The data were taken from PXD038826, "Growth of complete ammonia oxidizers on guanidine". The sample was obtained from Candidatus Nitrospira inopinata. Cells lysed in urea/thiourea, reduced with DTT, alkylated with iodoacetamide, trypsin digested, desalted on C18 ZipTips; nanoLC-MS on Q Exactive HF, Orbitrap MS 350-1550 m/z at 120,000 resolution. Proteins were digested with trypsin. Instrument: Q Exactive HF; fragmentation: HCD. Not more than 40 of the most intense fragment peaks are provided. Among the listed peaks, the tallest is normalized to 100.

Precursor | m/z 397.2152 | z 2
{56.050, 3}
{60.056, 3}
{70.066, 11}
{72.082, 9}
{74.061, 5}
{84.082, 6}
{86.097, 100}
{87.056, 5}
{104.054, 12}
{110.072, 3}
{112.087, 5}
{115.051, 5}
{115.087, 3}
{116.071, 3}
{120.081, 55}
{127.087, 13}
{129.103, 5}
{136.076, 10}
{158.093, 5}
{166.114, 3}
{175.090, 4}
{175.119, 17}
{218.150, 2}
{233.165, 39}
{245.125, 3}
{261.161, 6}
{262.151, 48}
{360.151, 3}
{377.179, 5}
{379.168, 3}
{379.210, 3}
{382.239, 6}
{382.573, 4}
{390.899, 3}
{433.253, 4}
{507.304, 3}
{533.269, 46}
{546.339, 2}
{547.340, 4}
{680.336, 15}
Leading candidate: LFGVDSR
Probability correct: 98%
Calculated mass: 792.4130 Da | Share of listed intensity explained: 73% | Backbone bonds with an ion: 5 of 6 | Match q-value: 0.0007 | Protein match: Putative ABC-type transport system, ATP binding component (NITINOP_0654, A0A0S4KQJ9) | Protein positions: 70-76 | Observed mass: 792.416 Da | Order not shown by the fragments: G3-V4
Fragment annotation:
{56.050, 3} <n/a>
{60.056, 3} <n/a>
{70.066, 11} <n/a>
{72.082, 9} <imm(V)>
{74.061, 5} <n/a>
{84.082, 6} <n/a>
{86.097, 100} <imm(L/I)>
{87.056, 5} <n/a>
{104.054, 12} <n/a>
{110.072, 3} <n/a>
{112.087, 5} <imm(R-NH3)>
{115.051, 5} <n/a>
{115.087, 3} <n/a>
{116.071, 3} <n/a>
{120.081, 55} <imm(F)>
{127.087, 13} <n/a>
{129.103, 5} <n/a>
{136.076, 10} <n/a>
{158.093, 5} <y1-NH3+>
{166.114, 3} <n/a>
{175.090, 4} <n/a>
{175.119, 17} <y1+>
{218.150, 2} <n/a>
{233.165, 39} <a2+>
{245.125, 3} <y2-NH3+>
{261.161, 6} <b2+>
{262.151, 48} <y2+>
{360.151, 3} <y3-NH3+>
{377.179, 5} <y3+>
{379.168, 3} <n/a>
{379.210, 3} <n/a>
{382.239, 6} <n/a>
{382.573, 4} <n/a>
{390.899, 3} <n/a>
{433.253, 4} <n/a>
{507.304, 3} <n/a>
{533.269, 46} <y5+>
{546.339, 2} <n/a>
{547.340, 4} <n/a>
{680.336, 15} <y6+>